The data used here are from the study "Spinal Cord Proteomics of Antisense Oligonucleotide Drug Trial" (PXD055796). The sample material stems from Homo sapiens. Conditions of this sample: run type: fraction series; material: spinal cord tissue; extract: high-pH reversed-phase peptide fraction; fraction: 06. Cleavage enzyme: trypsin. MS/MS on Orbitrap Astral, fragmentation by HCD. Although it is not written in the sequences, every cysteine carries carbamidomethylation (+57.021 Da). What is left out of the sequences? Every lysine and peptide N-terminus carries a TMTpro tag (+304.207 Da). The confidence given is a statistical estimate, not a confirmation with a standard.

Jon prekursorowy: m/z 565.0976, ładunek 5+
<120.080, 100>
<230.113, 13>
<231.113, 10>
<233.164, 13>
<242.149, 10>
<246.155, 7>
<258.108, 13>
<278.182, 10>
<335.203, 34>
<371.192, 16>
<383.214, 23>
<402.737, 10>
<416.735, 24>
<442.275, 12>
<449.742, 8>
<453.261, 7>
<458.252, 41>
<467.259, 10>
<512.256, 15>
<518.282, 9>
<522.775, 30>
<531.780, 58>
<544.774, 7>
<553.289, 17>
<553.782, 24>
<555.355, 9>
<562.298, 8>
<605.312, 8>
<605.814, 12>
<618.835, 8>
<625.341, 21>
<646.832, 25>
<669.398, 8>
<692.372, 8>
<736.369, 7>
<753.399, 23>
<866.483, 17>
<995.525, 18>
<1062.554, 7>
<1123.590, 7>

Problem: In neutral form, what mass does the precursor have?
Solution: Mass (neutral) 2820.452 Da, computed as (m/z − 1.00728) × 5.

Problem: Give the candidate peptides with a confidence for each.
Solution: HLNYTEFTQFLQELQLEHAR - 99%

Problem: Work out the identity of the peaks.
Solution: Imm-F (120.080), internal TQ (230.113), internal LQ (242.149), y2 (246.155), internal QE (258.108), b2++ (278.182), b3++ (335.203), internal LQE (371.192), y3 (383.214), b4++ (416.735), b1 (442.275), b5-H2O++ (458.252), b5++ (467.259), y4 (512.256), b6-H2O++ (522.775), b6++ (531.780), y9-H2O++ (553.289), y9-NH3++ (553.782), b2 (555.355), y9++ (562.298), b7++ (605.312), y10++ (618.835), y5 (625.341), b8-H2O++ (646.832), b3 (669.398), y11++ (692.372), y6-NH3 (736.369), y6 (753.399), y7 (866.483), y8 (995.525), b6 (1062.554), y9 (1123.590)

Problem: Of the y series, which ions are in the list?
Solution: y2, y3, y4, y5, y6, y7, y8, y9, y10 and y11.

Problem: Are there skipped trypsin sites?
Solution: No missed cleavages.